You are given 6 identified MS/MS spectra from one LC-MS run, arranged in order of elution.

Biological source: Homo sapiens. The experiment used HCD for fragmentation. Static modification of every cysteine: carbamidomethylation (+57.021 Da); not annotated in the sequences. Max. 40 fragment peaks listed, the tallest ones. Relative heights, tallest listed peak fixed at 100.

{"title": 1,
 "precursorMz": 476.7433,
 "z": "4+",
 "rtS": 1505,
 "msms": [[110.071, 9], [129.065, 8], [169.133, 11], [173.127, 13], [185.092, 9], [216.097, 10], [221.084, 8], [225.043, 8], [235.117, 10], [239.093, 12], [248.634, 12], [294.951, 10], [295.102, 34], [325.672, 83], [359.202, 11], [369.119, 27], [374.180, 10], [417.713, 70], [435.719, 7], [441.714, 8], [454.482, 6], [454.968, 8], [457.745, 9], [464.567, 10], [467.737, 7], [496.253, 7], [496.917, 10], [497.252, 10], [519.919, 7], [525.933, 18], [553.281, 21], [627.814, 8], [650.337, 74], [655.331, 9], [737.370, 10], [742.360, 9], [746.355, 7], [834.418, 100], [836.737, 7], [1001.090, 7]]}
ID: AGSLSPHHSPVPSPGHSPR
Match confidence: 0.99
Molecular formula: C82H126N28O25 | Protein: Nuclear factor of activated T-cells, cytoplasmic 3 (NFATC3, Q12968)
Explained peaks: 359.20 = y3; 248.63 = y4 2+; 553.28 = y5; 737.37 = y7; 834.42 = y8; 417.71 = y8 2+; 464.57 = y13 3+; 496.92 = y14 3+; 525.93 = y15 3+; 129.07 = b2; 216.10 = b3; 627.81 = b13 2+; 185.09 = SP internal; 235.12 = PH internal; 655.33 = PHHSPV internal; 110.07 = H immonium; 497.25 = y14 3+ isotope

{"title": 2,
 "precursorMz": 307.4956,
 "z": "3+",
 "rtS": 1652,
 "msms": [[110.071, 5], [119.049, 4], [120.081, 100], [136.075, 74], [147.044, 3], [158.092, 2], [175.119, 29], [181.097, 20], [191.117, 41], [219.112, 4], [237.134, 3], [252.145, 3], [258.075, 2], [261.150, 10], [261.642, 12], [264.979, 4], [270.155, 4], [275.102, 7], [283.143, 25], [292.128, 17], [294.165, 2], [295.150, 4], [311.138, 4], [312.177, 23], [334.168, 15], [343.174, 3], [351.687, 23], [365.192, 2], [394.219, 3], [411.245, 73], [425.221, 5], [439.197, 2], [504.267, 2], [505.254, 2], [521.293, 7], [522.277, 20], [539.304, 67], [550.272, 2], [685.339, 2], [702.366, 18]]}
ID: AFYQVHR
Match confidence: 0.99
Molecular formula: C43H61N13O10
Explained peaks: 175.12 = y1; 312.18 = y2; 411.25 = y3; 539.30 = y4; 270.16 = y4 2+; 702.37 = y5; 351.69 = y5 2+; 425.22 = y6 2+; 219.11 = b2; 158.09 = y1-NH3; 294.17 = y2-H2O; 295.15 = y2-NH3; 394.22 = y3-NH3; 521.29 = y4-H2O; 522.28 = y4-NH3; 261.64 = y4-NH3 2+; 685.34 = y5-NH3; 343.17 = y5-NH3 2+; 191.12 = a2; 237.13 = VH internal; 283.14 = FY-CO internal; 292.13 = YQ internal; 311.14 = FY internal; 365.19 = QVH internal; 439.20 = FYQ internal; 110.07 = H immonium; 120.08 = F immonium; 136.08 = Y immonium

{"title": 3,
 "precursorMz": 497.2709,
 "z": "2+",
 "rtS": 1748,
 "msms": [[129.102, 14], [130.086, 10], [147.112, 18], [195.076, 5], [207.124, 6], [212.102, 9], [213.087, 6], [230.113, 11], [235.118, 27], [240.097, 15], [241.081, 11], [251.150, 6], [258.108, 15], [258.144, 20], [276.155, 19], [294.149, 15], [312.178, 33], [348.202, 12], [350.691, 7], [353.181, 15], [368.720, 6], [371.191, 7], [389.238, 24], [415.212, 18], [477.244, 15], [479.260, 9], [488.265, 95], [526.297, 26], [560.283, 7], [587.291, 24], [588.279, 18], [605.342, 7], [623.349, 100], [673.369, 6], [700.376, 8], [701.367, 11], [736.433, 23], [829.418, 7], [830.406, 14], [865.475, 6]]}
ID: QELPHIEK
Match confidence: 0.99
Molecular formula: C44H72N12O14 | Protein: Nuclear factor of activated T-cells, cytoplasmic 3 (NFATC3, Q12968)
Explained peaks: 147.11 = y1; 276.16 = y2; 389.24 = y3; 526.30 = y4; 623.35 = y5; 312.18 = y5 2+; 736.43 = y6; 368.72 = y6 2+; 865.48 = y7; 258.11 = b2; 371.19 = b3; 129.10 = y1-H2O; 130.09 = y1-NH3; 258.14 = y2-H2O; 605.34 = y5-H2O; 240.10 = b2-H2O; 241.08 = b2-NH3; 353.18 = b3-H2O; 587.29 = b5-H2O; 588.28 = b5-NH3; 294.15 = b5-H2O 2+; 700.38 = b6-H2O; 701.37 = b6-NH3; 350.69 = b6-H2O 2+; 829.42 = b7-H2O; 830.41 = b7-NH3; 415.21 = b7-H2O 2+; 230.11 = a2; 488.27 = precursor-H2O 2+; 207.12 = PH-CO internal; 235.12 = PH internal; 251.15 = HI internal; 348.20 = LPH internal; 477.24 = ELPH internal

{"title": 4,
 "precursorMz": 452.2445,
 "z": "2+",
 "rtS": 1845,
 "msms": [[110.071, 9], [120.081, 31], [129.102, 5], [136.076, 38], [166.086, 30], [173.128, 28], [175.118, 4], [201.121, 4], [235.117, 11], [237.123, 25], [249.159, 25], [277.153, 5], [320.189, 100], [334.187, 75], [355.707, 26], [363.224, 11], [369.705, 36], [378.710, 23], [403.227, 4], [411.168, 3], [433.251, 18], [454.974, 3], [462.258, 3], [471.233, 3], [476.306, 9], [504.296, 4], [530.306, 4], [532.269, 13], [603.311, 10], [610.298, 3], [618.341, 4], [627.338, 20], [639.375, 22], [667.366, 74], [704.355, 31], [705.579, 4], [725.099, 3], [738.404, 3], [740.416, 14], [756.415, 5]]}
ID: YLRPHAF
Match confidence: 0.99
Molecular formula: C44H62N12O9 | Protein: Nuclear factor of activated T-cells, cytoplasmic 3 (NFATC3, Q12968)
Explained peaks: 166.09 = y1; 237.12 = y2; 471.23 = y4; 627.34 = y5; 740.42 = y6; 277.15 = b2; 433.25 = b3; 530.31 = b4; 667.37 = b5; 334.19 = b5 2+; 738.40 = b6; 369.71 = b6 2+; 249.16 = a2; 639.38 = a5; 235.12 = PH internal; 462.26 = RPHA internal; 110.07 = H immonium; 120.08 = F immonium; 136.08 = Y immonium

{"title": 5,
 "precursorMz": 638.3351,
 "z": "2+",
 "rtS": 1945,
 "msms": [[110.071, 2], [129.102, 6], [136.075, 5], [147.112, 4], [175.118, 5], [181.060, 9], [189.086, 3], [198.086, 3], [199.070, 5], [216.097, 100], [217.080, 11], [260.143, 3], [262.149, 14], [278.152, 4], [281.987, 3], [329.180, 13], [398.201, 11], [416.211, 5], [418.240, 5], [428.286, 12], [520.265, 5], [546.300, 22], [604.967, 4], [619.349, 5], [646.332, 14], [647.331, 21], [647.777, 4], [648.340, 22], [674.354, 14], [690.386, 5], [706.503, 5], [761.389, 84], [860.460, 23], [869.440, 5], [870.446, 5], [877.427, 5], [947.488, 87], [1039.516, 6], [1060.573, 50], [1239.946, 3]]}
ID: SQISVSQGAGVSR
Match confidence: 0.99
Molecular formula: C51H90N18O20 | Protein: Nuclear factor of activated T-cells, cytoplasmic 3 (NFATC3, Q12968)
Explained peaks: 175.12 = y1; 262.15 = y2; 418.24 = y4; 546.30 = y6; 674.35 = y7; 761.39 = y8; 860.46 = y9; 947.49 = y10; 1060.57 = y11; 216.10 = b2; 329.18 = b3; 416.21 = b4; 198.09 = b2-H2O; 199.07 = b2-NH3; 398.20 = b4-H2O

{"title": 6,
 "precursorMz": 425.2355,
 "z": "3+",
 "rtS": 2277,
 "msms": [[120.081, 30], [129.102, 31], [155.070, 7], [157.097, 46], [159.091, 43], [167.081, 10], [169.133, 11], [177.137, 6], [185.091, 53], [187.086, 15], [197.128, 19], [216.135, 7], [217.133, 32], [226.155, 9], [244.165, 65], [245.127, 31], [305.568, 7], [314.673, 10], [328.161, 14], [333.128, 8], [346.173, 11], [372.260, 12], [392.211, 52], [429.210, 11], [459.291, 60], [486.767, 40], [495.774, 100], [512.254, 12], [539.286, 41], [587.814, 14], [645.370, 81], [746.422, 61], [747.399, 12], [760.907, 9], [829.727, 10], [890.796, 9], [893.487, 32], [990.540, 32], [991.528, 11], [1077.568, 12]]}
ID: VPSPFTWSKPK
Match confidence: 0.99
Molecular formula: C62H92N14O15 | Protein: Nuclear factor of activated T-cells, cytoplasmic 3 (NFATC3, Q12968)
Explained peaks: 244.17 = y2; 372.26 = y3; 459.29 = y4; 645.37 = y5; 746.42 = y6; 893.49 = y7; 990.54 = y8; 495.77 = y8 2+; 1077.57 = y9; 539.29 = y9 2+; 587.81 = y10 2+; 392.21 = y10 3+; 197.13 = b2; 129.10 = y1-H2O; 226.16 = y2-H2O; 314.67 = y5-NH3 2+; 486.77 = y8-H2O 2+; 169.13 = a2; 157.10 = PS-CO internal; 167.08 = PS-H2O internal; 185.09 = PS internal; 216.14 = SK internal; 217.13 = PF-CO internal; 245.13 = PF internal; 346.17 = PFT internal; 429.21 = PSPF internal; 120.08 = F immonium; 159.09 = W immonium